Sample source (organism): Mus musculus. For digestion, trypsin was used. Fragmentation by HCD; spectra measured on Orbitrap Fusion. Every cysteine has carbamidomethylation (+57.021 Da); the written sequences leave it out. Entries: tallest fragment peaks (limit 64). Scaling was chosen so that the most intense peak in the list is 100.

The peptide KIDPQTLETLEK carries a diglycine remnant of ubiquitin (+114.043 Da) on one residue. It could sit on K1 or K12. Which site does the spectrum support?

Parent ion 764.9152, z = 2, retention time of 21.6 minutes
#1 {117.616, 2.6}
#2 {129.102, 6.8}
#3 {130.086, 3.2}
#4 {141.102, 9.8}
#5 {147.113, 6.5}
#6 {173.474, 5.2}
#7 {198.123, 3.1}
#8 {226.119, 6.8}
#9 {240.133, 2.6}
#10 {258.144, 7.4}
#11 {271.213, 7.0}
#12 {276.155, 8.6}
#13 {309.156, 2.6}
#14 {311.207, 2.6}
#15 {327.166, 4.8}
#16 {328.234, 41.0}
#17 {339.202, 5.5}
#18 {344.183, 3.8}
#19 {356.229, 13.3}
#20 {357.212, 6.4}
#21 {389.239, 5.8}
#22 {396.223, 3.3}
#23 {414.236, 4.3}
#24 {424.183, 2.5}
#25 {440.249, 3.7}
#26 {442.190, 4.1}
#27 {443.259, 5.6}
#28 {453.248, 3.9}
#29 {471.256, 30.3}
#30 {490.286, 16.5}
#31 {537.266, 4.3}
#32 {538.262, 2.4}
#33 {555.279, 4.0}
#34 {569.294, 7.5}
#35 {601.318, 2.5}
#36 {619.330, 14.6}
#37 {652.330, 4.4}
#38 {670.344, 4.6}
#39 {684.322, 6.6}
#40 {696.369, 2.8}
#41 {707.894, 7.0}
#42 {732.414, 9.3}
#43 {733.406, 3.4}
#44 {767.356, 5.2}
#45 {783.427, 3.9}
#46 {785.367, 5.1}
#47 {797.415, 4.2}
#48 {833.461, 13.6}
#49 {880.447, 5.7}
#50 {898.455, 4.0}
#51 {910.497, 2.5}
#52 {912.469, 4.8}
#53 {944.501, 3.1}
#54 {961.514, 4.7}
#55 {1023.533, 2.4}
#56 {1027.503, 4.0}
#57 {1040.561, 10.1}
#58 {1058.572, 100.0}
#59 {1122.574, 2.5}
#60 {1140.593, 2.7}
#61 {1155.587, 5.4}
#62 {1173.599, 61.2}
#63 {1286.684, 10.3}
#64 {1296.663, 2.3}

The modification is located at K1, i.e. K(+114.04)IDPQTLETLEK. The observation of b3+ at 471.256, y9+ at 1058.572 and y10+ at 1173.599 is consistent with K1 and inconsistent with K12.

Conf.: secure, 99%
Assigned peaks:
129.102,y1-H2O+
130.086,y1-NH3+
147.113,y1+
198.123,PQ-CO internal
226.119,PQ internal
258.144,y2-H2O+
276.155,y2+
309.156,PQT-H2O internal
327.166,PQT internal
328.234,a2+
339.202,b2-NH3+
344.183,TLE internal
356.229,b2+
389.239,y3+
440.249,PQTL internal
442.190,DPQT internal
443.259,a3+
453.248,b3-H2O+
471.256,b3+
490.286,y4+
569.294,PQTLE internal
601.318,y5-H2O+
619.330,y5+
670.344,PQTLET internal
696.369,b5+
732.414,y6+
797.415,b6+
833.461,y7+
910.497,b7+
944.501,y8-NH3+
961.514,y8+
1040.561,y9-H2O+
1058.572,y9+
1122.574,b9-H2O+
1140.593,b9+
1155.587,y10-H2O+
1173.599,y10+
1286.684,y11+